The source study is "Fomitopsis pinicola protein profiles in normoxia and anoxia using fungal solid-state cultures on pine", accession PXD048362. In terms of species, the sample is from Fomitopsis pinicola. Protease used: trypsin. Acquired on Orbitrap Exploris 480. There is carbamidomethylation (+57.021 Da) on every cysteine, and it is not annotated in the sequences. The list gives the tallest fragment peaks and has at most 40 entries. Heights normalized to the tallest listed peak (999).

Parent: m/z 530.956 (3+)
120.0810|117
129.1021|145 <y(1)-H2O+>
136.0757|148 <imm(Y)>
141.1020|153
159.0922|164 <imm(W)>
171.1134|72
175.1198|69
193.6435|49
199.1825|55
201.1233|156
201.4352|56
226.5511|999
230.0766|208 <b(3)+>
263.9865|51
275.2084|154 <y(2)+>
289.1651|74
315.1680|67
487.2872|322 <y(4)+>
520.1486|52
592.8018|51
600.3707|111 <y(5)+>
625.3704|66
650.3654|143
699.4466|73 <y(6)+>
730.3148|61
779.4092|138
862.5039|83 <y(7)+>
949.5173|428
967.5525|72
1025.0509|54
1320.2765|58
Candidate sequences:
#1 GGDILWSYVLPDKK, probability 99%
Chemical formula: C75H115N17O21 | Calculated mass: 1589.8453 Da | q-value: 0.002 | Peptide ends: one end was not made by the enzyme